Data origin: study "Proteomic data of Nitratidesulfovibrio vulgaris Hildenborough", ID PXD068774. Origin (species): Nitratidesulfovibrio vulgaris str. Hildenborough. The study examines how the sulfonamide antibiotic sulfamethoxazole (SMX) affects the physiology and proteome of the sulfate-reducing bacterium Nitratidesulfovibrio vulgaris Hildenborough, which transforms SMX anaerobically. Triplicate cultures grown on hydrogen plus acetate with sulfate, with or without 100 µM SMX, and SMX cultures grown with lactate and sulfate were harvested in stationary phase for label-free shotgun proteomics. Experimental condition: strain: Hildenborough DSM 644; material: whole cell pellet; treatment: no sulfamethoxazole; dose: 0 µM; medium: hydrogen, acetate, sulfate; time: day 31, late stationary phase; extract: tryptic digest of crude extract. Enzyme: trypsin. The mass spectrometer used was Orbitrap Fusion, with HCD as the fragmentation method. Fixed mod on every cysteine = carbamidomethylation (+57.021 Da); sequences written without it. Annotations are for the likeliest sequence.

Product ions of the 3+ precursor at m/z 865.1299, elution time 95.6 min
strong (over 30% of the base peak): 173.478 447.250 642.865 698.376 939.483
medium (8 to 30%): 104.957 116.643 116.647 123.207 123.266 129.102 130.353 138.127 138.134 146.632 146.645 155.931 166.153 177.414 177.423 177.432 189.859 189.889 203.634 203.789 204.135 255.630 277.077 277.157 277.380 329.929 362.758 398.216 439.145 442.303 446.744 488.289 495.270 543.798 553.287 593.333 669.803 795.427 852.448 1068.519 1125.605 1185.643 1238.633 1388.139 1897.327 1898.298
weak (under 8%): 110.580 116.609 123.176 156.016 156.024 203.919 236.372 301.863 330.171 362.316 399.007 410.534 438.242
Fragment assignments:
* 204.135 = y2
* 447.250 = y5
* 852.448 = y8
* 939.483 = y9
* 1068.519 = y10
* 1238.633 = y12
* 698.376 = b7
* 795.427 = b8
* 1185.643 = b12
* 129.102 = y1-H2O
* 488.289 = int(PPPPV)
Proposed sequence: IPASTVEPPPPVVAGLESEYISGVGK 0.85
Formula: C118H189N27O38 | Mass error: -0.3 ppm | Share of listed intensity explained: 26% | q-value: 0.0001 | Taxon: Nitratidesulfovibrio vulgaris